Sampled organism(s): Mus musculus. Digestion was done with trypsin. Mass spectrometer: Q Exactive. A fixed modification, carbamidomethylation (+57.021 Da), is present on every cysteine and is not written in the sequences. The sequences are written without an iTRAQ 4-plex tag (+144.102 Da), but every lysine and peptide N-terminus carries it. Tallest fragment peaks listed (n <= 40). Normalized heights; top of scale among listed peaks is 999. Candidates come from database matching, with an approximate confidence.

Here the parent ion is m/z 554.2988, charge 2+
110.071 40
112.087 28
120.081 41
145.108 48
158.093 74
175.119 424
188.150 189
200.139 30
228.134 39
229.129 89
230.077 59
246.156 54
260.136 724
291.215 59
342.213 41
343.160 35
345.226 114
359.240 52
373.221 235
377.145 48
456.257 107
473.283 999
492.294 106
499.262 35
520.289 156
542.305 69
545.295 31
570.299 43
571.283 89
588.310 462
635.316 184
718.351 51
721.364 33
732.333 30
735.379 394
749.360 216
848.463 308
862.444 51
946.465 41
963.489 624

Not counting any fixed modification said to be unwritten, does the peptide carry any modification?
Yes, report deamidation on N4.

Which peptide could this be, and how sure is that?
DIFN[Deamidated]NLAR
How sure: 0.99

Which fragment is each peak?
175.119 y1; 246.156 y2; 359.240 y3; 473.283 y4; 588.310 y5; 735.379 y6; 848.463 y7; 260.136 b1; 373.221 b2; 520.289 b3; 635.316 b4; 749.360 b5; 862.444 b6; 158.093 y1-NH3; 229.129 y2-NH3; 342.213 y3-NH3; 456.257 y4-NH3; 571.283 y5-NH3; 718.351 y6-NH3; 732.333 b5-NH3; 345.226 a2; 492.294 a3; 721.364 a5; 545.295 p-H2O(2+); 200.139 internal-NL-CO; 228.134 internal-NL; 230.077 internal-N[Deamidated]N; 343.160 internal-N[Deamidated]NL; 377.145 internal-FN[Deamidated]N; 112.087 imm(R-NH3); 120.081 imm(F); 145.108 whole tag

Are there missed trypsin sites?
The peptide contains none.

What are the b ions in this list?
b1, b2, b3, b4, b5 and b6.

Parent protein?
Izumo sperm-egg fusion protein 1 (Izumo1, Q9D9J7), residues 120 to 127.